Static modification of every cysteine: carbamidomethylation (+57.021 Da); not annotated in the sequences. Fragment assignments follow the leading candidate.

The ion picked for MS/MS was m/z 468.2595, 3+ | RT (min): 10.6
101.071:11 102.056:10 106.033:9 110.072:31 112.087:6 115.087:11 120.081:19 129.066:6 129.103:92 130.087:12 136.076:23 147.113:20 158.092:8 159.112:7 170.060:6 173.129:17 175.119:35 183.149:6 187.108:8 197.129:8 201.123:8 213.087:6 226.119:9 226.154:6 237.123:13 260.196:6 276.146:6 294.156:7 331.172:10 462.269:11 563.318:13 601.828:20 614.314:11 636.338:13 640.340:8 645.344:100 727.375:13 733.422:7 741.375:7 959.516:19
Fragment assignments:
| m/z | ion |
|---|---|
| 102.056 | imm(E) |
| 112.087 | imm(R-NH3) |
| 158.092 | y1-NH3 |
| 173.129 | a2 |
| 175.119 | y1 |
| 201.123 | b2 |
| 331.172 | int. SSR |
| 462.269 | y4 |
| 563.318 | y5 |
| 601.828 | y11++ |
| 636.338 | y12-H2O++ |
| 645.344 | y12++ |
| 727.375 | b7 |
| 733.422 | y7 |
| 959.516 | y9 |
Call: ISSRPEGLTSTVR
Posterior probability: 0.99
PTMs: none | Chemical formula: C58H103N19O21 | Theoretical neutral mass: 1401.7576 Da | Precursor error: -0.7 ppm | Matched intensity: 46% | Cleavages seen: 8 of 12 | Order not shown by the fragments: S3-R4, P5-E6, S10-V12

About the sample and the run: Sample origin: Homo sapiens. Sample conditions: strain: ZR-75-1; material: cultured breast cancer cells; health: breast carcinoma cell line; method: label-free LC-MS/MS, Q Exactive. The digesting enzyme was trypsin. Fragmentation by HCD.